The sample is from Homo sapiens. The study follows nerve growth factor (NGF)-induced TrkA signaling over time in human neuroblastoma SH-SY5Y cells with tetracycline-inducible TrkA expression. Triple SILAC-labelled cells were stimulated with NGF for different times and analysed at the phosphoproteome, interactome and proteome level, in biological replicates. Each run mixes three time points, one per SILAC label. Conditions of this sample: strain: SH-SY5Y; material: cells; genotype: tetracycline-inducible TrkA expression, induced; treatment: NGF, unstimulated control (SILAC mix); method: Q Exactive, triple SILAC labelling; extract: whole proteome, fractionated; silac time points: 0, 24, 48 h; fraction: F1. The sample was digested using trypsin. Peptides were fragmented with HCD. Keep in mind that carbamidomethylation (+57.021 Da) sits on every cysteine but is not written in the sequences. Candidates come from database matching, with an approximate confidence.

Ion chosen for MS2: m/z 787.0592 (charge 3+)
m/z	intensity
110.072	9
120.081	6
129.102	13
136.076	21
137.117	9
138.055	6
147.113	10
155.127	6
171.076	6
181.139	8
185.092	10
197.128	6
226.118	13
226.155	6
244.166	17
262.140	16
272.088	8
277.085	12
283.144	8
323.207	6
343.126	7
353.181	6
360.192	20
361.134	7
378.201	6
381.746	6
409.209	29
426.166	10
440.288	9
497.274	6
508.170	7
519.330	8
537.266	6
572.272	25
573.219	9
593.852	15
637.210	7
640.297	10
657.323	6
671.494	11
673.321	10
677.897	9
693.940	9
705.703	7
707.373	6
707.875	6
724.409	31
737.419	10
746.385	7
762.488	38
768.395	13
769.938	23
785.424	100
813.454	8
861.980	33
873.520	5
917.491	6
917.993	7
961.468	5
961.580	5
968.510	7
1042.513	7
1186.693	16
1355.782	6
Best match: SDSAM(+15.99)EPSPSPAPQAQPPKPVPK (almost certain, 99%)
Modified residues: oxidation on M5 | Chemical formula: C102H163N27O35S | Intensity explained: 38% | Protein: Arf-GAP with Rho-GAP domain, ANK repeat and PH domain-containing protein 3 (ARAP3, Q8WWN8) | Residues: 75-97 | Organism: Homo sapiens | Residues the ladder does not order: S1-A4, P9-S10, P11-A12, P13-Q14, A15-Q16, P17-K19, P20-V21
Peak assignments: y1-H2O at 129.102 | y1 at 147.113 | y2-H2O at 226.155 | y2 at 244.166 | b3-H2O at 272.088 | internal PPK at 323.207 | b4-H2O at 343.126 | internal PSPA at 353.181 | b4 at 361.134 | y7(2+) at 381.746 | y4 at 440.288 | b5 at 508.170 | internal PPKPV at 519.330 | internal PSPSPA at 537.266 | b6-CH4SO at 573.219 | y11(2+) at 593.852 | b6 at 637.210 | y13(2+) at 677.897 | y7 at 762.488 | y15(2+) at 769.938 | y16(2+) at 813.454 | y17(2+) at 861.980 | y8-NH3 at 873.520 | y18-H2O(2+) at 917.491 | y18-NH3(2+) at 917.993 | y9 at 961.580 | y11 at 1186.693